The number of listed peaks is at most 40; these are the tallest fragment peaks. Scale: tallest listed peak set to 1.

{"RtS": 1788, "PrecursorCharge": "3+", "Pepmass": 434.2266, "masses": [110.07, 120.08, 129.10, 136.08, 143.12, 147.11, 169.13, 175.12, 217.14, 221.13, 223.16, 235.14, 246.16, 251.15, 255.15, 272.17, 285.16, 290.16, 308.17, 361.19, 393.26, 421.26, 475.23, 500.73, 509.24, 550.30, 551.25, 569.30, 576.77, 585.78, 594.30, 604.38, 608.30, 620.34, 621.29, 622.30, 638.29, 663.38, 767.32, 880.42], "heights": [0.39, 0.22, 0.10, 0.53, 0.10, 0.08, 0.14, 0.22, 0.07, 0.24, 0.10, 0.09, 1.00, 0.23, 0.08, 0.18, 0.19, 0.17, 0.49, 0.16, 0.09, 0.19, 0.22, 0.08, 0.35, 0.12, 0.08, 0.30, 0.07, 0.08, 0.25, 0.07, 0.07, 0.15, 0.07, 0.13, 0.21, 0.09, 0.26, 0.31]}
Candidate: LGLHLEYNDAR
Conf.: high, 99%
Modifications: none | Molecular formula: C57H89N17O18 | Precursor error: +0.6 ppm | Matched intensity: 67% | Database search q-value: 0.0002 | Source protein: Tropomodulin (PSYICH_LOCUS10988, A0A9P0GF19) | Position in protein: 361-371 | Taxon: Psylliodes chrysocephalus | Neutral mass: 1299.658 Da | Order taken from the database: G2-L3
Peak assignments: H immonium = 110.07 | Y immonium = 136.08 | a2 = 143.12 | y1 = 175.12 | int LH-CO = 223.16 | y2 = 246.16 | int LH = 251.15 | int GLH = 308.17 | y3 = 361.19 | a4 = 393.26 | b4 = 421.26 | y4 = 475.23 | y8-NH3++ = 500.73 | y8++ = 509.24 | y10-NH3++ = 585.78 | y10++ = 594.30 | y5 = 638.29 | b6 = 663.38 | y6 = 767.32 | y7 = 880.42

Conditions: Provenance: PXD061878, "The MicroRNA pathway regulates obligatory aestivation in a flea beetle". This one is from Psylliodes chrysocephalus. Conditions of this sample: material: whole body, adult females (pool of 4). Peptides were produced with trypsin as the protease. Fragmentation was carried out by HCD, with Q Exactive as the instrument.